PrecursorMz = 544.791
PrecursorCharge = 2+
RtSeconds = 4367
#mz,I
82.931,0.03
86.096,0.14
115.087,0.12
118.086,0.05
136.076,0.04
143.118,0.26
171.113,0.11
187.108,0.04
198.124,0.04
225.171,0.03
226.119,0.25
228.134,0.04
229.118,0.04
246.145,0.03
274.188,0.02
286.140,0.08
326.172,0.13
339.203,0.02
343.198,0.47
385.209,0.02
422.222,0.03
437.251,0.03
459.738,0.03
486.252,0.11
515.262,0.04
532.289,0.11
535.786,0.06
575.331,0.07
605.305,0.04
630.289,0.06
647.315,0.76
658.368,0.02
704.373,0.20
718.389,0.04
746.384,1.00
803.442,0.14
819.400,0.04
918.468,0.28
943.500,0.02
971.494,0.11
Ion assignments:
- b6+, 746.38
- b5+, 647.32
- y3+, 343.20
- int(PQ), 226.12
- L/I immonium, 86.10
- y3-NH3+, 326.17
- b4+, 532.29
- b8++, 486.25
- b8+, 971.49
- precursor-H2O++, 535.79
- b5-NH3+, 630.29
- y1+, 118.09
- b4-NH3+, 515.26
- y2-NH3+, 229.12
- int(PQ-CO), 198.12
- a6+, 718.39
- y2-H2O+, 228.13
- y2+, 246.15
- b7++, 422.22
- a8+, 943.50
Ranked matches: {"RLFDDVPQV": "almost certain, 99%"}
Elemental formula: C49H77N13O15 | Theoretical neutral mass: 1087.5662 Da | Intensity explained: 69% | Protein match: Dynein axonemal assembly factor 5 (DNAAF5, Q86Y56) | Protein positions: 253-261 | Precursor neutral mass: 1087.567 Da | Stretches of unproven order: R1-D4

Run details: The material is from Homo sapiens. Experimental condition: run type: fraction series; strain: SK-N-MC expressing HLA-A*02:01; material: cells; health: Ewing sarcoma; treatment: interferon gamma; dose: 100 IU/mL; time: 24 h; extract: HLA class I peptides (bb7.2 immunoprecipitation); fraction: 2. Note that the peptides were measured with no protease digestion. MS instrument: Orbitrap Fusion | fragmentation: HCD.